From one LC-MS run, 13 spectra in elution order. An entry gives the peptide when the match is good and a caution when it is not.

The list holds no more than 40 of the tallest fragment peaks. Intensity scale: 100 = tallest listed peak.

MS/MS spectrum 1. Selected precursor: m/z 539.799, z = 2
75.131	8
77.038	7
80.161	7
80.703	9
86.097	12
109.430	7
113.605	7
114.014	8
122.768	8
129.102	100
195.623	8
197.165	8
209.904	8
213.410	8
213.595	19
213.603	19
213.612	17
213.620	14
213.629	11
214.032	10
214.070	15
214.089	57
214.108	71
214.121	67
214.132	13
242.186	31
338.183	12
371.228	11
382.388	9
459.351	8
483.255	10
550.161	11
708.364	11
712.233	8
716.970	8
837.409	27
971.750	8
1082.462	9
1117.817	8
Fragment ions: 338.18 y2 | 708.36 y6 | 837.41 y7 | 483.26 y8²⁺ | 242.19 b2 | 371.23 b3 | 86.10 Imm-L/I
Candidate peptides:
* LKEAAEVYR - more likely than not, 75%
Neutral mass: 1077.583 Da

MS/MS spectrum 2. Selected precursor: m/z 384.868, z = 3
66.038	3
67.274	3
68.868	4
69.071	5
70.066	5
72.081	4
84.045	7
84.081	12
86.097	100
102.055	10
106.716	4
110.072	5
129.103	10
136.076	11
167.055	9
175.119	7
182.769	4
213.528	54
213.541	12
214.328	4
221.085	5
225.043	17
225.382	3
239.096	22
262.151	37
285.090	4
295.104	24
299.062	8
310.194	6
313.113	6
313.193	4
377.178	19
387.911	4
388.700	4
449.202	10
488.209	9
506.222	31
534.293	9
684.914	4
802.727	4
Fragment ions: 175.12 y1 | 262.15 y2 | 377.18 y3 | 506.22 y4 | 534.29 b4 | 488.21 y4-H2O | 84.05 Imm-E-H2O | 84.08 Imm-K-NH3 | 86.10 Imm-L/I | 102.06 Imm-E | 136.08 Imm-Y
Candidate peptides:
* IKEYIEDSR - highly likely, 90%
Mods: none
Calculated mass: 1151.5823 Da
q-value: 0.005
From protein: dihydrolipoyllysine-residue succinyltransferase (CNAG_03596, J9VKF8)
Neutral mass: 1151.582 Da

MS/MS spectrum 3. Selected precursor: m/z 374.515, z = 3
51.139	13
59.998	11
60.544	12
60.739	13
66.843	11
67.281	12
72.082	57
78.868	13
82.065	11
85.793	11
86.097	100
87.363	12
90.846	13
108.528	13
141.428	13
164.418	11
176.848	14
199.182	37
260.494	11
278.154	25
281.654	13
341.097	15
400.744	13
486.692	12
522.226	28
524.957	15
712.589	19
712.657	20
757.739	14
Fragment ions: no assignments
Candidate peptides: unidentified
Neutral mass: 1120.523 Da

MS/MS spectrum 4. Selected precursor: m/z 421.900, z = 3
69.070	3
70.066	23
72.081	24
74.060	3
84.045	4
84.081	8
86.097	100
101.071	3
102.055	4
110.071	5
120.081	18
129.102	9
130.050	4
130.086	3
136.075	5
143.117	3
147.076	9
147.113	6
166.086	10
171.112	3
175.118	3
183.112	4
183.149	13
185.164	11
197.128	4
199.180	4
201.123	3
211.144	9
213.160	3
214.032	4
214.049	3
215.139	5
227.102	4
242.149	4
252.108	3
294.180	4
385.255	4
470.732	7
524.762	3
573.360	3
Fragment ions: no assignments
Candidate peptides: unidentified
Neutral mass: 1262.678 Da

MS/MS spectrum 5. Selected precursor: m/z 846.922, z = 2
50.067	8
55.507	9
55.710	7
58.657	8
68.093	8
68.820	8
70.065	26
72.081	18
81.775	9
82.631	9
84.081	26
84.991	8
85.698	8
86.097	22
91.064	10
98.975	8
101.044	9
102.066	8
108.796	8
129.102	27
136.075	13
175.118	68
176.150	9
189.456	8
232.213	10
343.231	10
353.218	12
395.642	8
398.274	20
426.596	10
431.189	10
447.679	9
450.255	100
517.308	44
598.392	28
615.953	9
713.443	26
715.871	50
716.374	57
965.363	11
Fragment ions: no assignments
Candidate peptides: none found
Neutral mass: 1691.829 Da

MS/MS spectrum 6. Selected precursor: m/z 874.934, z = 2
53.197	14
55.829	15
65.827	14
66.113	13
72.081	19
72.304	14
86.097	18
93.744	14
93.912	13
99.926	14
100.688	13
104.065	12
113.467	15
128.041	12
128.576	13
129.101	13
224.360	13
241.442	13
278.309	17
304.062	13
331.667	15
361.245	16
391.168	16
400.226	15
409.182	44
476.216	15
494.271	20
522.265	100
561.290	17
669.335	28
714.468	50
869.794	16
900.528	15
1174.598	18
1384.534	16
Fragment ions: 409.18 b4 | 522.27 b5 | 669.34 b6 | 391.17 b4-H2O | 494.27 a5 | 86.10 Imm-L/I
Candidate peptides:
* SPSHLFEAPIYTSSGR - about even, 45%
Neutral mass: 1747.853 Da

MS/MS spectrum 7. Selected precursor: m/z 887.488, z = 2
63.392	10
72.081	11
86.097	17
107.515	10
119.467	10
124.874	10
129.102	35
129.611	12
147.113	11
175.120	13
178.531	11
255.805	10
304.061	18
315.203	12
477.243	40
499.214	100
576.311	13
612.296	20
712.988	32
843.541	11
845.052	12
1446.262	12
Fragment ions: no assignments
Candidate peptides: unidentified
Neutral mass: 1772.961 Da

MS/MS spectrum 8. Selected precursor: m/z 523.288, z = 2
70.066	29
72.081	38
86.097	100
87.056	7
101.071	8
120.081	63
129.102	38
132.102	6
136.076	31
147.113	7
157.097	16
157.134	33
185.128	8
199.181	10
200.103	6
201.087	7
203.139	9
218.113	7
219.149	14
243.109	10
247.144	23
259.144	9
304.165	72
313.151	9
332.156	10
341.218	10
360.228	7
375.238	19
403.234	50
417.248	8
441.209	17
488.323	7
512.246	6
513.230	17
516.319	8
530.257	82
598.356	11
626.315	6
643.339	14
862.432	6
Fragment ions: no assignments
Candidate peptides: unidentified
Neutral mass: 1044.561 Da

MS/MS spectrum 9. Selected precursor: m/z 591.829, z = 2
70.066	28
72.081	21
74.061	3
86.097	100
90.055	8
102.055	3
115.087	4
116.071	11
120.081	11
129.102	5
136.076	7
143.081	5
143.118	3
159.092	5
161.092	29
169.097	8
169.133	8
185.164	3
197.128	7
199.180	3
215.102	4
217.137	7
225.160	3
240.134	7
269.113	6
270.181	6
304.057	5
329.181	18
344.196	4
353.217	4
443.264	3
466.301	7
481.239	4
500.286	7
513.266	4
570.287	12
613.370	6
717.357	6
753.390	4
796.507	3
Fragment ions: no assignments
Candidate peptides: no peptide assigned
Neutral mass: 1181.643 Da

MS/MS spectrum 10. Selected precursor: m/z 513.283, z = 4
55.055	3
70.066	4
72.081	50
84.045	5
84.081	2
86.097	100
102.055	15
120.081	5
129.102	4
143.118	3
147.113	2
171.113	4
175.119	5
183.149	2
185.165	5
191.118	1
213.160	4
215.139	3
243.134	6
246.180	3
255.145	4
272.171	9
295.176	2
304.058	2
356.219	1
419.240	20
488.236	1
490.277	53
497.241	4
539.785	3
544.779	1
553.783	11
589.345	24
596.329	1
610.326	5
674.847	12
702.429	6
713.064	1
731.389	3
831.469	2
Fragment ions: 175.12 y1 | 272.17 y2 | 419.24 y3 | 490.28 y4 | 589.35 y5 | 295.18 y5²⁺ | 702.43 y6 | 831.47 y7 | 255.15 y2-NH3 | 488.24 b10-NH3²⁺ | 544.78 b11-NH3²⁺ | 143.12 GL-CO internal | 171.11 GL internal | 185.17 LV-CO internal | 213.16 LV internal | 215.14 LE-CO internal | 243.13 LE internal | 356.22 LLE internal | 70.07 Imm-P | 72.08 Imm-V | 84.05 Imm-E-H2O | 84.08 Imm-K-NH3 | 86.10 Imm-L/I | 102.06 Imm-E | 120.08 Imm-F
Candidate peptides:
* KNHNGPLSSGLLELVAFPR at M+1 - highly likely, 90%
Mods: none
Calculated mass: 2048.1167 Da
Neutral mass: 2049.103 Da (M+1 peak)

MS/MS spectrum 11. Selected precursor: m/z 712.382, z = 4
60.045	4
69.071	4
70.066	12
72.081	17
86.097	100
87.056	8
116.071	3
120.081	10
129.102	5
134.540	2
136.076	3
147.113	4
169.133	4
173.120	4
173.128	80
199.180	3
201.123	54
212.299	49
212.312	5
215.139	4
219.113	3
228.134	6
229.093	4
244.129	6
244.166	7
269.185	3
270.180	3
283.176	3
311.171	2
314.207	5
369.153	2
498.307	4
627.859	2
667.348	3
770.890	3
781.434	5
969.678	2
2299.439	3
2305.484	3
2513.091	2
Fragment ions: 147.11 y1 | 244.17 y2 | 201.12 b2 | 129.10 y1-H2O | 173.13 a2 | 60.05 Imm-S | 70.07 Imm-P | 72.08 Imm-V | 86.10 Imm-L/I | 120.08 Imm-F | 136.08 Imm-Y
Candidate peptides:
* LSAQSERYGLRFVETPVEQIADIPK - about even, 55%
Neutral mass: 2845.499 Da

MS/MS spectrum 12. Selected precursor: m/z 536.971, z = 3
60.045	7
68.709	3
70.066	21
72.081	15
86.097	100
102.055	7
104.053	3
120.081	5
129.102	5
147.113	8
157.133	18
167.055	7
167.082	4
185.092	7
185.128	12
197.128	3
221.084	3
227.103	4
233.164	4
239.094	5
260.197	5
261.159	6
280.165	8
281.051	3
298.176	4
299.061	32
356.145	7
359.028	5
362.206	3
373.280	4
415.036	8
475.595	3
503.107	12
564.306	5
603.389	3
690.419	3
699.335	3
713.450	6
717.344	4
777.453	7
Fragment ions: no assignments
Candidate peptides: unassigned
Neutral mass: 1607.891 Da

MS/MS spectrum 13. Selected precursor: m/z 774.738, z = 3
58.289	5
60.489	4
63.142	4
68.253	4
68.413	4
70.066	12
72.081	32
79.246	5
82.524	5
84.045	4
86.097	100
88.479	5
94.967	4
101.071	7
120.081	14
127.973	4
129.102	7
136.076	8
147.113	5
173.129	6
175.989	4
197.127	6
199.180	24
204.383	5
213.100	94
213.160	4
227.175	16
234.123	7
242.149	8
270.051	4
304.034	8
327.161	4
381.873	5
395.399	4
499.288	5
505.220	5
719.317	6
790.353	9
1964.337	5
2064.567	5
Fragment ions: 147.11 y1 | 505.22 y5 | 719.32 y7 | 790.35 y8 | 227.18 b2 | 129.10 y1-H2O | 199.18 a2 | 242.15 IQ internal | 72.08 Imm-V | 84.05 Imm-Q-NH3 | 86.10 Imm-L/I | 101.07 Imm-Q
Candidate peptides:
* LITAQDHASIQLQIADVDADGK - about even, 60%
Neutral mass: 2321.192 Da

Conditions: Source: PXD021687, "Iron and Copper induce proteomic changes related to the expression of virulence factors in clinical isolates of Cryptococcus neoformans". The sample was obtained from Cryptococcus neoformans VNI. Recorded for this sample: strain: clinical isolate 2807 (VNI); material: cytoplasmic protein extract of yeast cells; medium: minimal medium. Digestion of the proteins employed trypsin. Acquisition instrument: Q Exactive HF.